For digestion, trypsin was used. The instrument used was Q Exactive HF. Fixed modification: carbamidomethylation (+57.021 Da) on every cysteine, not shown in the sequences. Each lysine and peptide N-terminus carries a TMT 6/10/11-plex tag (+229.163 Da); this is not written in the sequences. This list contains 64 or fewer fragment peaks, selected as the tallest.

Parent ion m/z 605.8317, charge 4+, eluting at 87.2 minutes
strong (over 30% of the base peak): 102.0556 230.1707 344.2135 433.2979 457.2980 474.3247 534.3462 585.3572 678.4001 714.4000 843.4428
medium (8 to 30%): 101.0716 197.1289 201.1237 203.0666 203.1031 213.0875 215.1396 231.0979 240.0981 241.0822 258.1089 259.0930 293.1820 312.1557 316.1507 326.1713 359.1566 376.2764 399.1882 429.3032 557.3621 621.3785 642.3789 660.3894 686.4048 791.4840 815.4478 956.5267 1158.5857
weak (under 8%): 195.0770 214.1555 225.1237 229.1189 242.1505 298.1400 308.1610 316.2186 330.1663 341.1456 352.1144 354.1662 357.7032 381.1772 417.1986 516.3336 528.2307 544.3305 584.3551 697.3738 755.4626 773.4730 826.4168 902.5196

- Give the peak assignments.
  Q immonium 101.0716; E immonium 102.0556; int. LT-H2O 197.1289; int. IS 201.1237; int. SD 203.0666; int. TE-CO 203.1031; int. TE-H2O 213.0875; int. LQ-CO 214.1555; int. LT 215.1396; int. DL 229.1189; intact tag 230.1707; int. TE 231.0979; int. QE-H2O 240.0981; int. EE-H2O 241.0822; int. LQ 242.1505; int. QE 258.1089; int. EE 259.0930; int. ISD-H2O 298.1400; int. EIS-H2O 312.1557; int. ISD 316.1507; a1 316.2186; int. EIS 330.1663; int. TEQ-H2O 341.1456; b1 344.2135; int. TEQ 359.1566; y1 376.2764; int. SDLT 417.1986; a2 429.3032; y2 433.2979; b2 457.2980; y3-H2O 516.3336; y3 534.3462; a3 557.3621; b3 585.3572; y4 621.3785; y5-H2O 660.3894; y5 678.4001; a4 686.4048; b4-NH3 697.3738; b4 714.4000; y6-H2O 773.4730; y6 791.4840; a5 815.4478; b5-NH3 826.4168; b5 843.4428; y7-NH3 902.5196; b6 956.5267; b8 1158.5857

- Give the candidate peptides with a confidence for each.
  NLQEEISDLTEQLGSTGK
Match confidence: 99%